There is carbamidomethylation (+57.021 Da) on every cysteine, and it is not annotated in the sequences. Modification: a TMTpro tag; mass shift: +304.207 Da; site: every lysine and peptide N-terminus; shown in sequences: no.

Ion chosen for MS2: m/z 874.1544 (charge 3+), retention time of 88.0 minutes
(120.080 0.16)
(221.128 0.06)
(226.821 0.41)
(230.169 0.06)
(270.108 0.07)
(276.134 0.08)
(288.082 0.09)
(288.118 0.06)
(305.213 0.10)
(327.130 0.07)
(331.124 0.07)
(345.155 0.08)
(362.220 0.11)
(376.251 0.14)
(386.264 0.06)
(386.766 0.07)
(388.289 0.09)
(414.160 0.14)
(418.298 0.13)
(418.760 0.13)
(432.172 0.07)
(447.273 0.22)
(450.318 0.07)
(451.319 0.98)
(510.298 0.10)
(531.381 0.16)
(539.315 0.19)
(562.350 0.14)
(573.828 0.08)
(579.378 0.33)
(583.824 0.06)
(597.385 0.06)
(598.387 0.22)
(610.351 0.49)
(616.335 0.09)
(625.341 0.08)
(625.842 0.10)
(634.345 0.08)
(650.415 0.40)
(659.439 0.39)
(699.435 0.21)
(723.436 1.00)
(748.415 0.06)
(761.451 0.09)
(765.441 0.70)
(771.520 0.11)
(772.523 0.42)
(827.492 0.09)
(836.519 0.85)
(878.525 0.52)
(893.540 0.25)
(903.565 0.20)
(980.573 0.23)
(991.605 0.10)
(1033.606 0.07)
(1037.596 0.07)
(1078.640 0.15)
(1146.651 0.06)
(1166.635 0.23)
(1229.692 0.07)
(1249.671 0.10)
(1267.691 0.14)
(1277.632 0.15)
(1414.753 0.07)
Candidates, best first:
* AYALIGSGETFQSLIDAQK (99%)
PTMs: only the fixed ones; Calculated mass: 2619.4405 Da; Matched intensity: 62%; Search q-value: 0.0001; Source protein: histidine kinase (Bd3126, Q6MIM8); Protein's organism: Bdellovibrio bacteriovorus
Interpreted peaks: Imm-F 120.080, GET-H2O internal 270.108, FQ internal 276.134, GET internal 288.118, cleaved tag 305.213, GSGE internal 331.124, b1 376.251, y1 451.319, b2 539.315, y2-NH3 562.350, y2 579.378, b3 610.351, y3 650.415, b4 723.436, y4-NH3 748.415, y4 765.441, b5 836.519, y5 878.525, b6 893.540, b7 980.573, y6 991.605, b8 1037.596, y7 1078.640, b9 1166.635, b10-H2O 1249.671, b10 1267.691, b11 1414.753
Further peaks fit a co-eluting peptide: LIQLMNETVDGDYQTFK [z=3] - b2 531.381, y2 598.387, b3 659.439, y3 699.435, b4 772.523, y4 827.492, b5 903.565, b7 1146.651, y8 1277.632

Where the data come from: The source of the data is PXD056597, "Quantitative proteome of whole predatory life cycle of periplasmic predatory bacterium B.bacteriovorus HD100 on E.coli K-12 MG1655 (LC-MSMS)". The sample was obtained from Bdellovibrio bacteriovorus HD100. The sample: strain: HD100 and K-12 MG1655; material: cell pellet; genotype: wild type; medium: Ca/HEPES buffer. The digest was prepared with trypsin. Run on Orbitrap Fusion Lumos.